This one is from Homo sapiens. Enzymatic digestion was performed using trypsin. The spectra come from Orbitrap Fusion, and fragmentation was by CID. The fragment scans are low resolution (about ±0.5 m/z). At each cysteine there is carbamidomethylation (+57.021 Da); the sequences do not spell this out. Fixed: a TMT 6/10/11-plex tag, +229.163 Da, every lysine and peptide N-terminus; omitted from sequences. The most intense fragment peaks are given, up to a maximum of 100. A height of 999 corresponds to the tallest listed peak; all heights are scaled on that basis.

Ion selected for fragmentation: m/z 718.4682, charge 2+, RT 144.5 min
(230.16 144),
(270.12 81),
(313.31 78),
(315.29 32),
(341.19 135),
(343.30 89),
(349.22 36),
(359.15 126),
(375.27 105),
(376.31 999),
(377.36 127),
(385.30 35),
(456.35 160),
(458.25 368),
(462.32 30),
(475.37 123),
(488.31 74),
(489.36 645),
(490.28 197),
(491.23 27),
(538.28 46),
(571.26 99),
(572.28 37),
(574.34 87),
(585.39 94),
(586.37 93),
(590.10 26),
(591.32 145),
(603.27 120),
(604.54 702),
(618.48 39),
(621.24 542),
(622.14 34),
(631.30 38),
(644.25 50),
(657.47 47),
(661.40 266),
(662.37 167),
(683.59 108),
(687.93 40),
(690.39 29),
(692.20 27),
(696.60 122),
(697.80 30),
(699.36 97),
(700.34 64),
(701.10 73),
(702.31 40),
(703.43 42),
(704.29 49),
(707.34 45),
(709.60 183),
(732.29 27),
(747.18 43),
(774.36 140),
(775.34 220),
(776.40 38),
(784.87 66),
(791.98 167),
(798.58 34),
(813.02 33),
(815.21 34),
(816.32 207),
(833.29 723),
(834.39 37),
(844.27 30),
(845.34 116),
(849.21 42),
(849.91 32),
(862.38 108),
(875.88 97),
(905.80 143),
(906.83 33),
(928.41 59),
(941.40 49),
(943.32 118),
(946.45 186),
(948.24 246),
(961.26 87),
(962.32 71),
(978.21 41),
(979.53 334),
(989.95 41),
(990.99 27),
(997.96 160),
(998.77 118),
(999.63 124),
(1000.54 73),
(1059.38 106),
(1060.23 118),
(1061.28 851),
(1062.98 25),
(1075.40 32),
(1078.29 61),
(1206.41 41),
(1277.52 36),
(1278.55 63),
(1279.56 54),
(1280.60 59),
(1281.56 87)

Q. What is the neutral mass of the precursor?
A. Evaluating 2 × (m/z − 1.00728) gives 1434.922 Da.

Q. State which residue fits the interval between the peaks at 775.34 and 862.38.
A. The gap equals 87.04 and corresponds to serine (S), which has a residue mass of 87.03.

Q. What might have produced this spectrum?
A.
- FLTAISVVK (0.99)

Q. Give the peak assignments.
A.
| m/z | ion |
|---|---|
| 376.31 | y1 |
| 475.37 | y2 |
| 574.34 | y3 |
| 661.40 | y4 |
| 774.36 | y5 |
| 845.34 | y6 |
| 946.45 | y7 |
| 591.32 | b3 |
| 775.34 | b5 |
| 862.38 | b6 |
| 359.15 | y1-NH3 |
| 458.25 | y2-NH3 |
| 349.22 | a1 |
| 462.32 | a2 |
| 709.60 | precursor-H2O²⁺ |
| 776.40 | b5 isotope |

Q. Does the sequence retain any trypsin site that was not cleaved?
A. The peptide contains none.

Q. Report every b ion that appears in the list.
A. b3, b5 and b6.

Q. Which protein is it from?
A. PAX-interacting protein 1 (PAXIP1, Q6ZW49), residues 914 to 922.